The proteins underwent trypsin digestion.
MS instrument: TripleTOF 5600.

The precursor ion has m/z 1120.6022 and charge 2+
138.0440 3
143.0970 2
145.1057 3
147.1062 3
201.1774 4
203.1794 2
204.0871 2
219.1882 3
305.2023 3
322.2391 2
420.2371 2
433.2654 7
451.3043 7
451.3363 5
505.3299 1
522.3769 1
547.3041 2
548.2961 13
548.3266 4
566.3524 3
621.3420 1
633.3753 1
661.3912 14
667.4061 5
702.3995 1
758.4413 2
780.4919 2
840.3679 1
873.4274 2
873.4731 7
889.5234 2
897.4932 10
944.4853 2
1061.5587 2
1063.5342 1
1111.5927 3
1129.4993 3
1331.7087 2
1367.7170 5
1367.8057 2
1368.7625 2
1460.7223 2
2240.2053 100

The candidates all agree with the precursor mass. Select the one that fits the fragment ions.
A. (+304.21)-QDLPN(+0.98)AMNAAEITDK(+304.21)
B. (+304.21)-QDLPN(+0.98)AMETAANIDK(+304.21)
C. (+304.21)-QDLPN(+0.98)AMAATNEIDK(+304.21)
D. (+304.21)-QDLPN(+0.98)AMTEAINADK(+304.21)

(A)
Count the b and y ions that match: 11 for A, 8 for B, 8 for C and 8 for D.

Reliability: 98%
Peaks accounted for: 566.3524 -> y2 | 667.4061 -> y3 | 780.4919 -> y4 | 1367.7170 -> y10 | 433.2654 -> b1 | 548.2961 -> b2 | 661.3912 -> b3 | 758.4413 -> b4 | 873.4731 -> b5 | 944.4853 -> b6 | 1460.7223 -> b11 | 548.3266 -> y2-H2O | 633.3753 -> a3 | 1111.5927 -> precursor-H2O++ | 2240.2053 -> precursor